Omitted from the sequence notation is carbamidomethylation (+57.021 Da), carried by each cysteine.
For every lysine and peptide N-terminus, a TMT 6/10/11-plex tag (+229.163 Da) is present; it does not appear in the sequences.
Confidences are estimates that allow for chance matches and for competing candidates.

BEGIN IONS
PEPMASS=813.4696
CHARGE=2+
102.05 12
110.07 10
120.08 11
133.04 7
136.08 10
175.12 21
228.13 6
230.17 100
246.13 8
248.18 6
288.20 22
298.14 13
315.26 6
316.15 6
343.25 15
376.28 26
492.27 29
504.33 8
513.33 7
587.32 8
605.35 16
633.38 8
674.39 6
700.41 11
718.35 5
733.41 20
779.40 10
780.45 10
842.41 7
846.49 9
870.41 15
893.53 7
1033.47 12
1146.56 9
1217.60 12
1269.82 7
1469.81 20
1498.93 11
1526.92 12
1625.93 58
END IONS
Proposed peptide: FDLQLFEQK [0.99]
Modifications: only the fixed ones; Theoretical neutral mass: 1624.9230 Da; Precursor error: +1.0 ppm; Matched intensity: 52%; Bonds covered: 7 of 8; Source protein: Intersectin-2 (ITSN2, Q9NZM3); Residues: 1686-1694; Protein's organism: Homo sapiens; Precursor neutral mass: 1624.925 Da
Peak annotations: 230.17 intact tag, 1625.93 parent, 492.27 b(2), 376.28 y(1), 733.41 b(4), 605.35 b(3), 102.05 Imm-E, 120.08 Imm-F, 780.45 y(4), 846.49 b(5), 504.33 y(2), 633.38 y(3), 893.53 y(5)

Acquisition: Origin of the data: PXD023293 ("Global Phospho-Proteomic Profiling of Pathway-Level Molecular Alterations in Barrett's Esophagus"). The sample was sourced from Homo sapiens. Sample details: material: esophageal biopsy; multiplexed: Barrett's esophagus, paired adjacent normal and non-Barrett's control biopsies. Peptides were generated by digestion with trypsin. Instrument used: Q Exactive HF-X. Charge deconvolution was applied to those fragments whose charge was readable.